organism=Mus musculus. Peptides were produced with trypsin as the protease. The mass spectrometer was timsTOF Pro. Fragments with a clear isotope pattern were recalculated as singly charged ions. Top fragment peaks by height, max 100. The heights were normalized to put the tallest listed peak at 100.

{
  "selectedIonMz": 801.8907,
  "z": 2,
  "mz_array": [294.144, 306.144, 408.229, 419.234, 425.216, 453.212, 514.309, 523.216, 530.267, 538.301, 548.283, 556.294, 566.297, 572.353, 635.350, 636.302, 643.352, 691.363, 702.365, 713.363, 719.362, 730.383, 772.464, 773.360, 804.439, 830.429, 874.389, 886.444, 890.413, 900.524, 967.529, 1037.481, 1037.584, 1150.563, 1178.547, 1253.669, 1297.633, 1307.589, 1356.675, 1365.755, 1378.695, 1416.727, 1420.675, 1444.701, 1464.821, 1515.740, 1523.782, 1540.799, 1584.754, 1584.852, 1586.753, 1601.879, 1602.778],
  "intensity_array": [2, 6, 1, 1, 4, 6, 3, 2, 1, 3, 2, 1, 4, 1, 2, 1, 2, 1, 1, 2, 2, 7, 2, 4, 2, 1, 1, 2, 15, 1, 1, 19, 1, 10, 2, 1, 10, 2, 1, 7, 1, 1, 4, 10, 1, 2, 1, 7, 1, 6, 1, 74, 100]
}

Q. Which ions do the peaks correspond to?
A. 1602.778: p, 1037.481: y8, 890.413: y7, 1444.701: y11, 1150.563: y9, 1297.633: y10, 730.383: y6, 306.144: b3, 453.212: b4, 425.216: a4, 566.297: b5, 538.301: a5, 514.309: y4, 643.352: y5, 713.363: b6, 1515.740: y12, 548.283: b5-H2O, 408.229: int(FFL)

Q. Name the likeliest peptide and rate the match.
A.
* SAFFLFC[+57.0215]SENRPK 0.99

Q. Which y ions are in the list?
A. y4, y5, y6, y7, y8, y9, y10, y11 and y12.

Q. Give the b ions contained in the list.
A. b3, b4, b5 and b6.

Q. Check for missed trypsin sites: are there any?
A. None.